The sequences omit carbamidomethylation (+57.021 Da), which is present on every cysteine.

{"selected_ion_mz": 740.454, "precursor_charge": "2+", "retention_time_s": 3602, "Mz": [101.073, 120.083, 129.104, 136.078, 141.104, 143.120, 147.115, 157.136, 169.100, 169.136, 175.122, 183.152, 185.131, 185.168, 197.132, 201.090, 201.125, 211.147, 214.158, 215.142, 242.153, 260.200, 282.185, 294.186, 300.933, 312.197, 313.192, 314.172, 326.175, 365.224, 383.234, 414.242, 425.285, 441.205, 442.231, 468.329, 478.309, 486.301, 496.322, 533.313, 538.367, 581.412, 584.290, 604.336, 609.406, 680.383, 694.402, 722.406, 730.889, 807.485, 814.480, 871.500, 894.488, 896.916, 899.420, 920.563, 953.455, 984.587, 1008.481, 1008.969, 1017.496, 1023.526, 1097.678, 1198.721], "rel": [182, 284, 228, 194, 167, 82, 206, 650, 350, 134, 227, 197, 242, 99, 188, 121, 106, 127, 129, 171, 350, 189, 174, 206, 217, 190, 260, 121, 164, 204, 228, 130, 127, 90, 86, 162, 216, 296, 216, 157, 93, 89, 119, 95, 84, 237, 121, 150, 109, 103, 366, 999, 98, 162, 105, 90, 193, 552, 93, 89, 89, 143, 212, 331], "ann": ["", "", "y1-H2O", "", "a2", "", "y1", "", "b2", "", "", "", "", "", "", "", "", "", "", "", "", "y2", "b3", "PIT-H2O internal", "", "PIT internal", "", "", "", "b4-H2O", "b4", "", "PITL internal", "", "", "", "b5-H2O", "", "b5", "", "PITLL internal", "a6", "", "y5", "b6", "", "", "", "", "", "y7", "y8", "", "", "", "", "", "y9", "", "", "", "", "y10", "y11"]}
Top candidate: APITLLGPLTNEIK (almost certain)
Chemical formula: C68H118N16O20
Monoisotopic mass: 1478.8708 Da
Bond coverage: 9 of 13
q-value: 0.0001
Protein match: Anion ABC transporter (Permease)-Major facilitator superfamily MFS_1 transporter (BTBSAS_10108, A0A1D2KVI3)
Residues: 27-40
Neutral mass: 1478.893 Da
Stretches of unproven order: A1-P2, P8-L9, T10-E12

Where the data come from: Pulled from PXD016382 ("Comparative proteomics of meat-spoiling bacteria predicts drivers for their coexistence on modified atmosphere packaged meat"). Experimental condition: material: bacterial cells; medium: meat simulation medium; time: exponential growth phase. Protease for the digest: trypsin. Instrument: Q Exactive HF-X, HCD.